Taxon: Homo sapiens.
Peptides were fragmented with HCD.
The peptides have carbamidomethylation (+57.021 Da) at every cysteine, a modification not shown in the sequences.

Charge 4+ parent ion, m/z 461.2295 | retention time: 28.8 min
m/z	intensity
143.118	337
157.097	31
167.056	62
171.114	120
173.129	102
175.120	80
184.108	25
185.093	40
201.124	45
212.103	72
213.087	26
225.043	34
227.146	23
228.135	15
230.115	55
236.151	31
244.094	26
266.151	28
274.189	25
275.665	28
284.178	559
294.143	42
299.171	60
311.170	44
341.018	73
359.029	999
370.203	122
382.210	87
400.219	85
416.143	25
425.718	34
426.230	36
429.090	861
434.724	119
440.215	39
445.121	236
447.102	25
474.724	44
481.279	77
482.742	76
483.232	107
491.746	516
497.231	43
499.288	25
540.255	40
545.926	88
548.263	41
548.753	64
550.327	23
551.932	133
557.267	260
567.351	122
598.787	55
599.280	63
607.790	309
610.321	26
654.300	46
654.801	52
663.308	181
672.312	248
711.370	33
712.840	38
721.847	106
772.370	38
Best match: AVQTVETMNEGDHRVR
Reliability: 99%
Lower-ranked matches: none in contention
Mods: none
Formula: C74H124N26O27S
Calculated monoisotopic mass: 1840.8850 Da
Precursor mass error: +2.1 ppm
Protein: Gem-associated protein 6 (GEMIN6, Q8WXD5)
Protein positions: 64-79
Taxon: Homo sapiens
Neutral mass: 1840.889 Da
Fragment ions: 175.120 y1, 274.189 y2, 567.351 y4, 284.178 y4^2, 370.203 y6^2, 434.724 y7^2, 491.746 y8^2, 557.267 y9^2, 607.790 y10^2, 672.312 y11^2, 721.847 y12^2, 772.370 y13^2, 171.114 b2, 299.171 b3, 400.219 b4, 499.288 b5, 550.327 y4-NH3, 275.665 y4-NH3^2, 425.718 y7-H2O^2, 482.742 y8-H2O^2, 483.232 y8-NH3^2, 548.263 y9-H2O^2, 548.753 y9-NH3^2, 598.787 y10-H2O^2, 599.280 y10-NH3^2, 663.308 y11-H2O^2, 712.840 y12-H2O^2, 382.210 b4-H2O, 481.279 b5-H2O, 610.321 b6-H2O, 711.370 b7-H2O, 143.118 a2, 173.129 int TV-CO, 201.124 int TV, 212.103 int QT-H2O, 228.135 int VQ, 230.115 int QT, 244.094 int NE, 416.143 int NEGD